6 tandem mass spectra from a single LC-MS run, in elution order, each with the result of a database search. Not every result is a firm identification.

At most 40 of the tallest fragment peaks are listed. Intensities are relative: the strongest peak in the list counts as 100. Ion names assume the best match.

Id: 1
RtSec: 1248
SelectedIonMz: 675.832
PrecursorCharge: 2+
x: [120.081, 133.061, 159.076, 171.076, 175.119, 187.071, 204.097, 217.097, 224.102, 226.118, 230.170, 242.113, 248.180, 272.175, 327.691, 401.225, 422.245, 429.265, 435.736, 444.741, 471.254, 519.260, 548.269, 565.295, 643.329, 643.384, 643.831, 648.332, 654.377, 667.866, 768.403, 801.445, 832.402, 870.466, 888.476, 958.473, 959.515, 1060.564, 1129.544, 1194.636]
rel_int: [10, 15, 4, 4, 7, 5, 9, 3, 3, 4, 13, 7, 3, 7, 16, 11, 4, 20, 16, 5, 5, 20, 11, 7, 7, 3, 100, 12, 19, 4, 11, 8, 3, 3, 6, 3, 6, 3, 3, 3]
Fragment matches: 175.119 (y1 +R), 832.402 (y6), 519.260 (b3 +(tmt)-SSN(deam)), 958.473 (b6 +YYL), 768.403 (y6-CH4SO), 643.831 (precursor-CH4SO++), 230.170 (whole tag)
Leading candidate: (tmt)-SSN(deam)YYLAM(ox)R (prob. 35%)

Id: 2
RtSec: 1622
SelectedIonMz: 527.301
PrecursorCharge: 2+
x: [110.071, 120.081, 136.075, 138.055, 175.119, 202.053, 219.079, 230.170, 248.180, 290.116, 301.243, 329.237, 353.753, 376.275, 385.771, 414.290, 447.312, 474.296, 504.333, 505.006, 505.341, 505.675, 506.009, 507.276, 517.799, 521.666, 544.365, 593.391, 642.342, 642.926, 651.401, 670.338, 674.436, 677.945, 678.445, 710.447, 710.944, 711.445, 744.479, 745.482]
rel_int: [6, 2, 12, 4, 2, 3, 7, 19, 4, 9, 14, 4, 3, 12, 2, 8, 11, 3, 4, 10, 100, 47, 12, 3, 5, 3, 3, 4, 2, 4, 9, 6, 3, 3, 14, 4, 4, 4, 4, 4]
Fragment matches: 376.275 (y1 +K(tmt)), 447.312 (y2 +A), 504.333 (y3 +G), 651.401 (y4 +F), 219.079 (b2 +AM(ox)), 290.116 (b3 +A), 120.081 (immonium F), 230.170 (whole tag)
Leading candidate: AM(ox)AIFGAK(tmt) (prob. 90%)
Calculated mass: 1052.5891 Da

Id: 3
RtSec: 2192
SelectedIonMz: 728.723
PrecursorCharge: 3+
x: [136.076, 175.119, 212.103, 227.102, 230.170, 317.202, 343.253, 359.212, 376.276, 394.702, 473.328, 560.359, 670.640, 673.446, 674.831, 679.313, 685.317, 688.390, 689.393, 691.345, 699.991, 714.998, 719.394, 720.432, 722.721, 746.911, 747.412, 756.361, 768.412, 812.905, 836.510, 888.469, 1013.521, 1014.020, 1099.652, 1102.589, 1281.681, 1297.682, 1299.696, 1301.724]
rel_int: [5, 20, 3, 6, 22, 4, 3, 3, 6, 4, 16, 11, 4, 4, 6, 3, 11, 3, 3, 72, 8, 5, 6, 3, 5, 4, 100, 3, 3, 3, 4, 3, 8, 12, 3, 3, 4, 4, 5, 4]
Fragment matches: 376.276 (y1 +K(tmt)), 473.328 (y2 +P), 560.359 (y3 +S), 673.446 (y4 +I), 836.510 (y5 +Y), 747.412 (y11++), 317.202 (b1 +(tmt)-S), 691.345 (b5), 722.721 (precursor-H2O+++), 212.103 (internal NP), 136.076 (immonium Y), 230.170 (whole tag)
Leading candidate: (tmt)-SASTDPVVNPEYISPK(tmt) with a sodium ion in place of a proton (+21.982 Da) (unlocalised) (prob. 90%)

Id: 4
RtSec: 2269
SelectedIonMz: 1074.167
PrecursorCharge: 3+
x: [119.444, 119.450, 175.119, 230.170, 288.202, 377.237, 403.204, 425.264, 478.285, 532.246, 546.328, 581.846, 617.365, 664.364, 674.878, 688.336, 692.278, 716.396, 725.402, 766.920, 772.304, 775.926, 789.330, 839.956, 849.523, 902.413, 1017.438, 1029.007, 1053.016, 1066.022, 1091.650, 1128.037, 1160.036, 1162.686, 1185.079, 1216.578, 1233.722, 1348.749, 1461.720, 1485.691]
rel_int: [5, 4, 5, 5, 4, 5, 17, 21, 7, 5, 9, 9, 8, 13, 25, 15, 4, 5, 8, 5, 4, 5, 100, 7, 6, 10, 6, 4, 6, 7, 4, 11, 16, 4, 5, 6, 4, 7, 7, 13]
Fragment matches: 175.119 (y1 +R), 403.204 (y4 +GGN), 532.246 (y5 +E), 692.278 (y6 +C(cam)), 789.330 (y7 +P), 902.413 (y8 +I), 1017.438 (y9 +D), 849.523 (b3 +(tmt)-K(tmt)FD), 425.264 (b3++), 1091.650 (b5 +IE), 546.328 (b5++), 1162.686 (b6 +A), 581.846 (b6++), 1233.722 (b7 +A), 617.365 (b7++), 1348.749 (b8 +D), 674.878 (b8++), 725.402 (b9++ +T), 775.926 (b10++ +T), 839.956 (b11++ +Q), 1029.007 (b13++ +C(cam)W(diox)), 1160.036 (b15++ +M(ox)D), 1216.578 (b16++ +I), 772.304 (y7-NH3), 716.396 (b9-H2O++), 766.920 (b10-H2O++), 230.170 (whole tag)
Leading candidate: (tmt)-K(tmt)FDIEAADTTQC(cam)W(diox)M(ox)DIPC(cam)EGGNR (prob. 90%)
Calculated mass: 3219.4677 Da

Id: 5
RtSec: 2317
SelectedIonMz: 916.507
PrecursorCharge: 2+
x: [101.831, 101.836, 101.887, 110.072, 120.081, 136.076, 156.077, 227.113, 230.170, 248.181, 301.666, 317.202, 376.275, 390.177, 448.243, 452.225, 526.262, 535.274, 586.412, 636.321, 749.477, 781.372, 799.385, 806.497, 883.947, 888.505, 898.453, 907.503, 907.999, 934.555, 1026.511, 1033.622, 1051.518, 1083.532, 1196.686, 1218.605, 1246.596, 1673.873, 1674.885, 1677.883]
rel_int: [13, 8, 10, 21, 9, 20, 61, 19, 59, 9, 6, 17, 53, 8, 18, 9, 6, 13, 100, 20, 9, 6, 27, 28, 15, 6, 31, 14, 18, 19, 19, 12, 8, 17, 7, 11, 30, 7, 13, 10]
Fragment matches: 376.275 (y1 +K(tmt)), 586.412 (y3 +PL), 749.477 (y4 +Y), 806.497 (y5 +G), 934.555 (y6 +Q), 1033.622 (y7 +V), 1196.686 (y8 +Y), 317.202 (b1 +(tmt)-S), 448.243 (b2 +M), 535.274 (b3 +S), 636.321 (b4 +T), 799.385 (b5 +Y), 898.453 (b6 +V), 1026.511 (b7 +Q), 1083.532 (b8 +G), 1246.596 (b9 +Y), 781.372 (b5-H2O), 1218.605 (a9), 907.503 (precursor-H2O++), 907.999 (precursor-NH3++), 136.076 (immonium Y), 230.170 (whole tag)
Leading candidate: (tmt)-SMSTYVQGYPLK(tmt) (prob. 99%)
Calculated mass: 1830.9956 Da
Specificity: one end was not made by the enzyme

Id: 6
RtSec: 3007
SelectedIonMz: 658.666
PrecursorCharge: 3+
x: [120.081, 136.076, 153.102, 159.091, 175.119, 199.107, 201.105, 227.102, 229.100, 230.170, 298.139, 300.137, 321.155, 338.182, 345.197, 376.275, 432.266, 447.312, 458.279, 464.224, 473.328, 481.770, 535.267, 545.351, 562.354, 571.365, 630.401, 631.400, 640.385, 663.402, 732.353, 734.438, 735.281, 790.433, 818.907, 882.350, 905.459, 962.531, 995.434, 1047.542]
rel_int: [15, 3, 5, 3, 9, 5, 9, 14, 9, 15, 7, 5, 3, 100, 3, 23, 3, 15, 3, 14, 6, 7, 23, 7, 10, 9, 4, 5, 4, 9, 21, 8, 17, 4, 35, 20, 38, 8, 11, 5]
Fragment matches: 376.275 (y1 +K(tmt)), 562.354 (y2 +W), 663.402 (y3 +T), 734.438 (y4 +A), 345.197 (b1 +(tmt)-D), 735.281 (b4 +DC(cam)D), 882.350 (b5 +F), 995.434 (b6 +I), 120.081 (immonium F), 159.091 (immonium W), 230.170 (whole tag)
Leading candidate: (tmt)-DDC(cam)DFIPM(ox)ATWK(tmt) at M+1 (prob. 90%)
Calculated mass: 1971.9476 Da

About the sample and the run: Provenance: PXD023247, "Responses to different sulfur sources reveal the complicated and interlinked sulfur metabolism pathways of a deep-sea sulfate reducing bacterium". The sample derives from Oceanidesulfovibrio marinus. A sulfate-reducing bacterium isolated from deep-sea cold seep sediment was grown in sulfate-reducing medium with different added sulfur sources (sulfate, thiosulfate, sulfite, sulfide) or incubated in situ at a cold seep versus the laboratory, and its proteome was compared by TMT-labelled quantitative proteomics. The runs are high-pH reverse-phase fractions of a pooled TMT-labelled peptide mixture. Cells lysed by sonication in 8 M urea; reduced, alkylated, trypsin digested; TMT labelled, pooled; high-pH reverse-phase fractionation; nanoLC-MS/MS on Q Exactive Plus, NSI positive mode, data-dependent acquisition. Proteolysis was carried out with trypsin. Instrument: Q Exactive Plus (fragmentation by HCD).